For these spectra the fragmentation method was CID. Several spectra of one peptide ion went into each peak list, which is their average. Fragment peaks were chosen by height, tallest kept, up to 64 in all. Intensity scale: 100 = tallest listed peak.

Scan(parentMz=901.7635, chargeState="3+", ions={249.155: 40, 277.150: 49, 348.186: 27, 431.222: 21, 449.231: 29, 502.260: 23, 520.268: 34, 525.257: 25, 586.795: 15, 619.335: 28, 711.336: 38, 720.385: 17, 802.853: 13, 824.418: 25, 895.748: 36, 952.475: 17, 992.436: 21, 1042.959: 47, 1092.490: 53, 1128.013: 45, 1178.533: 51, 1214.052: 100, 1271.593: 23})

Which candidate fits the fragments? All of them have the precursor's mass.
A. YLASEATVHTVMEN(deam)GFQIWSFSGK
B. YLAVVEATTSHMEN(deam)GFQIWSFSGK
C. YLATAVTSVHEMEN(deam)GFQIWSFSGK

Choice C, YLATAVTSVHEMEN(deam)GFQIWSFSGK.

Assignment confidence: confident, 99%
Matched peaks: 525.257 is y5, 711.336 is y6, 824.418 is y7, 952.475 is y8, 1271.593 is y11, 992.436 is y17 2+, 1042.959 is y18 2+, 1092.490 is y19 2+, 1128.013 is y20 2+, 1178.533 is y21 2+, 1214.052 is y22 2+, 277.150 is b2, 348.186 is b3, 449.231 is b4, 520.268 is b5, 619.335 is b6, 720.385 is b7, 586.795 is b11 2+, 802.853 is b15 2+, 431.222 is b4-H2O, 502.260 is b5-H2O, 249.155 is a2, 895.748 is prec-H2O 3+